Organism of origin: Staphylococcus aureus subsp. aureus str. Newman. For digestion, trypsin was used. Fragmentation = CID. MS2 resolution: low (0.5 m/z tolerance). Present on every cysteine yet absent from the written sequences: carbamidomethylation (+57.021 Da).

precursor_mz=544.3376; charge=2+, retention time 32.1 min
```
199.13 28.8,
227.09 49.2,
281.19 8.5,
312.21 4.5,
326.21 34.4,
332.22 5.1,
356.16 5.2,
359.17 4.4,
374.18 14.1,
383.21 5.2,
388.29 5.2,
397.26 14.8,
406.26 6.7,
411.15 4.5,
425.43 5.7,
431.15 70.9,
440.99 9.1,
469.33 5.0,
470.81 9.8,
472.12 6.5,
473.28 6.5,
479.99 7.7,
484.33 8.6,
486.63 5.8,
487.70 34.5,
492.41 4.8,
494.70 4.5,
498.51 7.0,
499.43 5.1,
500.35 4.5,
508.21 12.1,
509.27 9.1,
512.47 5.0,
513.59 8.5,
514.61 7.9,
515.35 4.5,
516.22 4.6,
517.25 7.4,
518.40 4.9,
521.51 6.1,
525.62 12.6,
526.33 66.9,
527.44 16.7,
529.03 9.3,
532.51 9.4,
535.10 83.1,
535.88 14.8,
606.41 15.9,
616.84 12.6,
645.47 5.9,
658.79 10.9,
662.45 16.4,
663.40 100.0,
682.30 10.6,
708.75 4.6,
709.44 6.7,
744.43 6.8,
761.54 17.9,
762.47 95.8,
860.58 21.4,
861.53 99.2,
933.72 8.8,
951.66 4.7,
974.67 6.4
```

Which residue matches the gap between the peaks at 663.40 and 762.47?
Gap: 99.07 | Match: valine (V) | Residue mass: 99.07

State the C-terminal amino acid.
K, lysine.

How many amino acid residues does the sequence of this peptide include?
Its length is 10 residues.

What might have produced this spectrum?
ILVVGAEK[Label:13C(6)15N(2)]DK[Label:13C(6)15N(2)]
Estimated probability: 0.99
Other candidates: nothing close

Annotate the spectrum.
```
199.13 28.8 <a2+>,
227.09 49.2 <b2+>,
281.19 8.5 <none>,
312.21 4.5 <none>,
326.21 34.4 <b3+>,
332.22 5.1 <y6++>,
356.16 5.2 <none>,
359.17 4.4 <none>,
374.18 14.1 <none>,
383.21 5.2 <none>,
388.29 5.2 <y3-H2O+>,
397.26 14.8 <a4+>,
406.26 6.7 <y3+>,
411.15 4.5 <none>,
425.43 5.7 <b4+>,
431.15 70.9 <y8++>,
440.99 9.1 <none>,
469.33 5.0 <none>,
470.81 9.8 <none>,
472.12 6.5 <none>,
473.28 6.5 <none>,
479.99 7.7 <none>,
484.33 8.6 <none>,
486.63 5.8 <none>,
487.70 34.5 <y9++>,
492.41 4.8 <none>,
494.70 4.5 <none>,
498.51 7.0 <none>,
499.43 5.1 <none>,
500.35 4.5 <none>,
508.21 12.1 <none>,
509.27 9.1 <none>,
512.47 5.0 <none>,
513.59 8.5 <none>,
514.61 7.9 <none>,
515.35 4.5 <none>,
516.22 4.6 <none>,
517.25 7.4 <y4-H2O+>,
518.40 4.9 <none>,
521.51 6.1 <none>,
525.62 12.6 <none>,
526.33 66.9 <none>,
527.44 16.7 <none>,
529.03 9.3 <none>,
532.51 9.4 <none>,
535.10 83.1 <p-H2O++>,
535.88 14.8 <none>,
606.41 15.9 <y5+>,
616.84 12.6 <none>,
645.47 5.9 <none>,
658.79 10.9 <none>,
662.45 16.4 <none>,
663.40 100.0 <y6+>,
682.30 10.6 <b7+>,
708.75 4.6 <none>,
709.44 6.7 <none>,
744.43 6.8 <y7-H2O+>,
761.54 17.9 <none>,
762.47 95.8 <y7+>,
860.58 21.4 <none>,
861.53 99.2 <y8+>,
933.72 8.8 <none>,
951.66 4.7 <none>,
974.67 6.4 <y9+>
```